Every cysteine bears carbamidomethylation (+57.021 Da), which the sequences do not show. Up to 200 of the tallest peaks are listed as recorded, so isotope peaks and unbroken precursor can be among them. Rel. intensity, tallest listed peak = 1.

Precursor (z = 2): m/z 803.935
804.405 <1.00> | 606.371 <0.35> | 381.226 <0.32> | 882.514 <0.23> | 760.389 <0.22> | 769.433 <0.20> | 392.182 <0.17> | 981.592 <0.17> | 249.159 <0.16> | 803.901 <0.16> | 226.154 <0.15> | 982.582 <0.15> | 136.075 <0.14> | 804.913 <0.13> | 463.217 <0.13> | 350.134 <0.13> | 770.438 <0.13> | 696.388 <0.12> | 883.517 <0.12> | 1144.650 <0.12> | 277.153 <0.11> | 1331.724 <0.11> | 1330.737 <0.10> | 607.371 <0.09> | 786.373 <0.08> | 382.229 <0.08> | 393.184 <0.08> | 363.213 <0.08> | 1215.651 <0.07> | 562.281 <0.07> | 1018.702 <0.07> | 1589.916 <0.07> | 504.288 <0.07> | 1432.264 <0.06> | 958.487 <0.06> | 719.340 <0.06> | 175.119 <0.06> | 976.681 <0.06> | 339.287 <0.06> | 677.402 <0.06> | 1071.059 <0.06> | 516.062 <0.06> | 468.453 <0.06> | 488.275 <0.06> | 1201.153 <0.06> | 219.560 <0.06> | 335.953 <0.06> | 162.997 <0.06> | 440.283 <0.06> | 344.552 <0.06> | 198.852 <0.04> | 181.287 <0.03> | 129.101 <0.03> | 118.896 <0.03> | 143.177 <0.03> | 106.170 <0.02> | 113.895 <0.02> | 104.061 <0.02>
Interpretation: LYDAYVLYPKPHK
Assignment confidence: confident, 99%
Formula: C79H115N17O19
Monoisotopic mass: 1605.8555 Da
Intensity explained: 47%
Precursor neutral mass: 1605.855 Da
Order not shown by the fragments: L1-Y2, P9-K10, P11-K13
Peak assignments:
y5 606.371
y3 381.226
y7 882.514
y6 769.433
b3 392.182
y8 981.592
a2 249.159
PK internal 226.154
Imm-Y 136.075
b4 463.217
YDA internal 350.134
y6+i 770.438
y7+i 883.517
y9 1144.650
b2 277.153
y11 1330.737
y5+i 607.371
y3+i 382.229
b3+i 393.184
y3-H2O 363.213
y1-H2O 129.101

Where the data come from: Fragmentation: HCD. No biological sample was used; the peptides were synthesised.